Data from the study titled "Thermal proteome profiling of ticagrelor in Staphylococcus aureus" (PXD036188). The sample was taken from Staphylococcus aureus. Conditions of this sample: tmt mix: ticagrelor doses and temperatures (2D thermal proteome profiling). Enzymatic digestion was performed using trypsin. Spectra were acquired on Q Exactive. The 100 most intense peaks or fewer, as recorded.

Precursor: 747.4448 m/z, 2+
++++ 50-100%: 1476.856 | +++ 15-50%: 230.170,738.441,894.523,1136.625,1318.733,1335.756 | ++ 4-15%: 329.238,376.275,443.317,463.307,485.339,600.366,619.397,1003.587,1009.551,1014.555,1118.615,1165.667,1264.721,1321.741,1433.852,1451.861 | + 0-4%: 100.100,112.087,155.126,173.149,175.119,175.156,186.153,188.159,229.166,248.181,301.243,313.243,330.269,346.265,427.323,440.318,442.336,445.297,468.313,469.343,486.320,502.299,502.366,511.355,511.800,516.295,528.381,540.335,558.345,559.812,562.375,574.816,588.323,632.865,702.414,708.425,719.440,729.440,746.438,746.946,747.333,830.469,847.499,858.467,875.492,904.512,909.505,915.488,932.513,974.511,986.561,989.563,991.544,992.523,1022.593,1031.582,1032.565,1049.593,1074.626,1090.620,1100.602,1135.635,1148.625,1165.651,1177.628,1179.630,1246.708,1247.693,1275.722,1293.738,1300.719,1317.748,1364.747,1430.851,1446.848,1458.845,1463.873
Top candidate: (+229.16)-VRDFQGVSK(+229.16) (confidence 99%)
PTMs: a TMT 6/10/11-plex tag on the N-terminus and a TMT 6/10/11-plex tag on K9 | Chemical formula: C61[13C]8H114N16[15N]2O18 | Bond coverage: 7 of 8 | Protein: Large ribosomal subunit protein uL5 (rplE, Q99S33) | Precursor neutral mass: 1492.875 Da
Fragment assignments: 112.087: imm. R-NH3, 230.170: tag ion, 301.243: a(1), 329.238: b(1), 376.275: y(1), 445.297: y(2)-H2O, 463.307: y(2), 468.313: b(2)-NH3, 485.339: b(2), 516.295: b(7)++, 559.812: b(8)++, 562.375: y(3), 574.816: y(8)-NH3++, 600.366: b(3), 619.397: y(4), 729.440: y(5)-H2O, 738.441: parent-H2O++, 847.499: a(5), 858.467: b(5)-NH3, 875.492: b(5), 894.523: y(6), 915.488: b(6)-NH3, 932.513: b(6), 991.544: y(7)-H2O, 992.523: y(7)-NH3, 1003.587: a(7), 1009.551: y(7), 1014.555: b(7)-NH3, 1031.582: b(7), 1090.620: a(8), 1100.602: b(8)-H2O, 1118.615: b(8), 1148.625: y(8)-NH3, 1165.651: y(8)